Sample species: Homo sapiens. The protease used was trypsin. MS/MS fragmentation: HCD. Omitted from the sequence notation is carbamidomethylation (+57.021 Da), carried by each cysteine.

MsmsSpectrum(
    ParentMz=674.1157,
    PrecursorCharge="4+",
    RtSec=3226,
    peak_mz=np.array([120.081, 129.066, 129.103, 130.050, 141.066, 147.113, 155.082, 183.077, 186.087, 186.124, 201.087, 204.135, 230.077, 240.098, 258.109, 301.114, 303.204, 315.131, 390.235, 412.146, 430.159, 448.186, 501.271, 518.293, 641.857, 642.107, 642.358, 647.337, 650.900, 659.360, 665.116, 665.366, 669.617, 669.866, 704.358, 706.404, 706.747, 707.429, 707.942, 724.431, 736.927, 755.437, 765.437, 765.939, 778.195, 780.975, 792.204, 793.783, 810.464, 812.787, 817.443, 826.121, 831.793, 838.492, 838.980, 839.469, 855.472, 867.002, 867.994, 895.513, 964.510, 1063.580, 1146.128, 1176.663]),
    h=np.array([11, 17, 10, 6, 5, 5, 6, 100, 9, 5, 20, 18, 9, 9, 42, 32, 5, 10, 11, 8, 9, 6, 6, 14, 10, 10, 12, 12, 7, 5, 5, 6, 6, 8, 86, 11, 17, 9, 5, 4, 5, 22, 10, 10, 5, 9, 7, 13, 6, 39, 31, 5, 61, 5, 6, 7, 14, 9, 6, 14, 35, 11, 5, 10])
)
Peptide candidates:
#1 (+42.01)-SAGGDFGNPLRKFKLVFLGEQSVGK (confidence 99%)
Modified residues: acetylation on the N-terminus
Elemental formula: C123H193N33O35
Mass error: +0.0 ppm
Explained intensity: 79%
From protein: Ras-related protein Rab-6B (RAB6B, Q9NRW1)
Position in protein: 2-26
Precursor neutral mass: 2692.434 Da
Order not shown by the fragments: F6-K14
Annotated peaks: 147.113 y1, 204.135 y2, 303.204 y3, 390.235 y4, 518.293 y5, 647.337 y6, 704.358 y7, 817.443 y8, 964.510 y9, 1063.580 y10, 1176.663 y11, 755.437 y20+++, 793.783 y21+++, 812.787 y22+++, 831.793 y23+++, 855.472 y24+++, 641.857 y24++++, 130.050 b1, 201.087 b2, 258.109 b3, 315.131 b4, 430.159 b5, 129.103 y1-H2O, 186.124 y2-H2O, 501.271 y5-NH3, 183.077 b2-H2O, 240.098 b3-H2O, 412.146 b5-H2O, 669.617 parent-H2O++++, 669.866 parent-NH3++++, 129.066 int(AG), 186.087 int(AGG), 230.077 int(GGD), 301.114 int(AGGD), 120.081 imm(F), 642.107 y24++++ isotope, 642.358 y24++++ 2nd isotope